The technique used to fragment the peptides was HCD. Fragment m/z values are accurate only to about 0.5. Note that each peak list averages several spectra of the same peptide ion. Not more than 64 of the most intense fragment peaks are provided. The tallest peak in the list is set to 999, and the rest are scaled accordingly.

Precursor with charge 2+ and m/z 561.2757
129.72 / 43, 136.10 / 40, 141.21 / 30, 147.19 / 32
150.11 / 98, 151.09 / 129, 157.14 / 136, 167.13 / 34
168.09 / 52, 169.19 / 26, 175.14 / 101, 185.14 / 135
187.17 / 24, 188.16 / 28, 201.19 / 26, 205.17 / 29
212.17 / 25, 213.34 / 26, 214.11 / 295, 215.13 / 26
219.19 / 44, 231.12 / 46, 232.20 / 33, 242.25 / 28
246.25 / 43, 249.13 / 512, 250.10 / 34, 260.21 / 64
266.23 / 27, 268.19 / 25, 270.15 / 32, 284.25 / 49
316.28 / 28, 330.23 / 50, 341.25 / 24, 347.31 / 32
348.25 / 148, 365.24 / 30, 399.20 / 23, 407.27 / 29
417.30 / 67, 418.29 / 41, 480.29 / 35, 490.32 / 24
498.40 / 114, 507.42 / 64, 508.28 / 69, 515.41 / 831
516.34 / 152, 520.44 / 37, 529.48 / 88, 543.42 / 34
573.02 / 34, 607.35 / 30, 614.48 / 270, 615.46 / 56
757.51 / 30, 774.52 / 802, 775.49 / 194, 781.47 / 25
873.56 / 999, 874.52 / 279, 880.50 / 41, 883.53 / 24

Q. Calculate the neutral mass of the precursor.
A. 1120.537 Da, found by subtracting 1.00728 from the m/z and multiplying the difference by 2.

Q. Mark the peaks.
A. [(175.14, "y1"), (246.25, "y2"), (347.31, "y3"), (418.29, "y4"), (515.41, "y5"), (614.48, "y6"), (774.52, "y7"), (873.56, "y8"), (249.13, "b2"), (348.25, "b3"), (508.28, "b4"), (607.35, "b5"), (157.14, "y1-H2O"), (498.40, "y5-NH3"), (231.12, "b2-H2O"), (490.32, "b4-H2O"), (480.29, "a4"), (516.34, "y5 isotope"), (615.46, "y6 isotope"), (874.52, "y8 isotope")]

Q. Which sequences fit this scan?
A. TM[Oxidation]VC[Carbamidomethyl]VPATAR - 0.99